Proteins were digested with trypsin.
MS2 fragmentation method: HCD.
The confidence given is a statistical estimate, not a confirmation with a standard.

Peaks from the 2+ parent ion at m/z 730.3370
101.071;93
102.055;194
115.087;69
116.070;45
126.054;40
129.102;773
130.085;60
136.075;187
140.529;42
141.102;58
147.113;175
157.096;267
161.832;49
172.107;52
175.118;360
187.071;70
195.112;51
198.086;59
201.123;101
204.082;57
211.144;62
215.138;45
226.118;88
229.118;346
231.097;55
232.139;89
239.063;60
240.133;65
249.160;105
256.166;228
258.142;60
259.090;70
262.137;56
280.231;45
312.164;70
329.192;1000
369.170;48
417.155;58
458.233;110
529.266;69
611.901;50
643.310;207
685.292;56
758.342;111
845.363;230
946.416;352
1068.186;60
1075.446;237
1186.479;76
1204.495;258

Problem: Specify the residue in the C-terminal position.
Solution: Arginine, i.e. R.

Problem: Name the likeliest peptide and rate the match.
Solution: GVVEETSN[Deamidated]NAEPGR
Assignment confidence: confident

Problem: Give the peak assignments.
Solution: 102.055: imm. E | 129.102: a2+ | 157.096: b2+ | 175.118: y1+ | 201.123: VE-CO internal | 229.118: VE internal | 231.097: ET internal | 232.139: y2+ | 256.166: b3+ | 259.090: EE internal | 312.164: y3-NH3+ | 329.192: y3+ | 458.233: y4+ | 529.266: y5+ | 643.310: y6+ | 758.342: y7+ | 845.363: y8+ | 946.416: y9+ | 1075.446: y10+ | 1186.479: y11-H2O+ | 1204.495: y11+